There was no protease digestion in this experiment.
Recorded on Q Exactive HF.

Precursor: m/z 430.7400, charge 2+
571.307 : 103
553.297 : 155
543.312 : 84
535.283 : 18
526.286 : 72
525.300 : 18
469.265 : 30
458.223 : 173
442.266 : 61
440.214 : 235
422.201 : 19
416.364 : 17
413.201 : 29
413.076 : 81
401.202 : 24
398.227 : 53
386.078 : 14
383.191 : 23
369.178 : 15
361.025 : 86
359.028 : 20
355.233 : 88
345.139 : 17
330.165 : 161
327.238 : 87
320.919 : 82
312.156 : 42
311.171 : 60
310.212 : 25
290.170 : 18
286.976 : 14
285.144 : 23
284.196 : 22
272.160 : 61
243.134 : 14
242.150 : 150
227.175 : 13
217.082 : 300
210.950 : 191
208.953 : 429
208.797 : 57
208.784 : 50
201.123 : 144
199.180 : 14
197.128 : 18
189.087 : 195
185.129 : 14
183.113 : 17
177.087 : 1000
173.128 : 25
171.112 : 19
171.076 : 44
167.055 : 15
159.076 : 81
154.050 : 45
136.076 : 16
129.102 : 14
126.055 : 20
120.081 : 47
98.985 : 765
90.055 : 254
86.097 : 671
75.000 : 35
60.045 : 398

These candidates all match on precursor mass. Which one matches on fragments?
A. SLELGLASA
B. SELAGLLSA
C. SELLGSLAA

Option B, SELAGLLSA. A count of matched b and y ions gives 4 for A, 8 for B and 3 for C.

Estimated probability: 95%
Peak assignments: 90.055 y1, 177.087 y2, 290.170 y3, 217.082 b2, 330.165 b3, 401.202 b4, 458.223 b5, 571.307 b6, 159.076 y2-H2O, 272.160 y3-H2O, 442.266 y5-H2O, 312.156 b3-H2O, 383.191 b4-H2O, 440.214 b5-H2O, 553.297 b6-H2O, 60.045 a1, 189.087 a2, 543.312 a6, 171.112 int. GL, 173.128 int. LS-CO, 183.113 int. LS-H2O, 185.129 int. LA, 199.180 int. LL-CO, 201.123 int. LS, 227.175 int. LL, 242.150 int. LAG, 243.134 int. EL, 284.196 int. GLL, 355.233 int. LAGL, 86.097 imm(L/I)